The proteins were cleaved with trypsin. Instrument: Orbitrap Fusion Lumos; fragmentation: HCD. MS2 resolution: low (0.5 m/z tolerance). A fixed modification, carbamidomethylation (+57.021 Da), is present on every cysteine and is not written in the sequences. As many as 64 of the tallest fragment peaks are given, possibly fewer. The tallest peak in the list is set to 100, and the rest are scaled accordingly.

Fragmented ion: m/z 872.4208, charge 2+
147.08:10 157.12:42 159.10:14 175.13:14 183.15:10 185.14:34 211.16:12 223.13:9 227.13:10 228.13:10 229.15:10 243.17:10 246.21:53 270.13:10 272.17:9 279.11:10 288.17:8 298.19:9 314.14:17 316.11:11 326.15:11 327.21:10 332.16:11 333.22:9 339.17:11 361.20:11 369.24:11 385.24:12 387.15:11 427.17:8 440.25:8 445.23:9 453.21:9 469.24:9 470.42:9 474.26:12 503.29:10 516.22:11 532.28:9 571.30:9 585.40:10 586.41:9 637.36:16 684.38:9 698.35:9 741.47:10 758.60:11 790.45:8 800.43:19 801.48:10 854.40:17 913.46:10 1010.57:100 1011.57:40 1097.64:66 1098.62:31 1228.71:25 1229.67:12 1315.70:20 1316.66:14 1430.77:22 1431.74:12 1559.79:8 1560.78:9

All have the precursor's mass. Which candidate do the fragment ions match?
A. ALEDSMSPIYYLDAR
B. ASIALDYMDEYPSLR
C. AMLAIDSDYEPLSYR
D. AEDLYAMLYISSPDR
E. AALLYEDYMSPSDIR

Candidate A. b and y ions that find a matching peak: 16 for A, 7 for B, 3 for C, 5 for D and 5 for E.

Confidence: almost certain, 99%
Explained peaks: a(2) or y(1)-H2O 157.12, y(1) 175.13, b(2) 185.14, y(2)-H2O 228.13, y(2) 246.21, b(3) 314.14, y(3) 361.20, y(4) 474.26, b(5) 516.22, y(5) 637.36, y(6) 800.43, y(6) iso1 801.48, y(7) 913.46, y(8) 1010.57, y(8) iso1 1011.57, y(9) 1097.64, y(9) iso1 1098.62, y(10) 1228.71, y(10) iso1 1229.67, y(11) 1315.70, y(11) iso1 1316.66, y(12) 1430.77, y(12) iso1 1431.74, y(13) 1559.79, y(13) iso1 1560.78